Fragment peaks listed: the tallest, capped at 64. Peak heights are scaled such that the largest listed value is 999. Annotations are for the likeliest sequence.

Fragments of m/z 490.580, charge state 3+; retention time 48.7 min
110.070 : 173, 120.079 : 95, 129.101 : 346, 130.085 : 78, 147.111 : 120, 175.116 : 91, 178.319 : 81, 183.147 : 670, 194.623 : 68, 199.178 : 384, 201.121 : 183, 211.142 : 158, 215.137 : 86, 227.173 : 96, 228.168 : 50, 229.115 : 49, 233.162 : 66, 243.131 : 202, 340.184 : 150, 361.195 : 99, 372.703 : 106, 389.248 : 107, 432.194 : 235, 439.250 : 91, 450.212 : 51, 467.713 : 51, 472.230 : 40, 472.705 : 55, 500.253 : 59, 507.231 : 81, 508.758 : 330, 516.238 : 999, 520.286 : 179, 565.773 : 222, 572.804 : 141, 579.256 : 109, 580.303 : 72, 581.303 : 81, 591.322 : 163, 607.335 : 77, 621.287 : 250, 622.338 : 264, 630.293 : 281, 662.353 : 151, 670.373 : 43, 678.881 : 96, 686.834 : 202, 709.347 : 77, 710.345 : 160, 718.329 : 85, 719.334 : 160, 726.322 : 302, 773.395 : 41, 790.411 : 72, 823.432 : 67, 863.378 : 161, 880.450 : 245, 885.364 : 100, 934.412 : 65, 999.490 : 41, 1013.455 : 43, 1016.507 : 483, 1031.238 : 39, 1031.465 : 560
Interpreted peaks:
110.070 → imm. H
120.079 → imm. F
129.101 → y1-H2O+
130.085 → y1-NH3+
147.111 → y1+
183.147 → a2+
201.121 → int. EV-CO
211.142 → b2+
215.137 → int. IE-CO
229.115 → int. EV
243.131 → int. IE
340.184 → b3+
372.703 → b7++
432.194 → y7++
439.250 → b4+
450.212 → y4+
467.713 → y8++
507.231 → y9-H2O++
516.238 → y9++
565.773 → y10++
579.256 → y5+
607.335 → b6+
621.287 → y11-H2O++
630.293 → y11++
686.834 → y12++
726.322 → y6+
863.378 → y7+
934.412 → y8+
1013.455 → y9-H2O+
1031.465 → y9+
Ranked matches:
#1 PIEVPAHFESTDK (confidence 65%)
#2 PLEVPAHFESTDK (confidence 30%)
Precursor neutral mass: 1468.718 Da

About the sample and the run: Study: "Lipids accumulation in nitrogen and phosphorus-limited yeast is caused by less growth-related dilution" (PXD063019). Organisms in this study: Yarrowia lipolytica and Rhodotorula toruloides. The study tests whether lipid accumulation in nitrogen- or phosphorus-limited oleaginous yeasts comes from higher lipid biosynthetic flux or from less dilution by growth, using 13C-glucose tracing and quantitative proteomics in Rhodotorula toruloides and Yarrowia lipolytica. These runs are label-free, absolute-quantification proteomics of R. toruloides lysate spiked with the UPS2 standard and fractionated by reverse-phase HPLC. Recorded for this sample: strain: IFO0880; material: cells; method: label-free data-dependent acquisition, Orbitrap Fusion Lumos. Protein digestion was performed with trypsin. Fragmentation mode: HCD.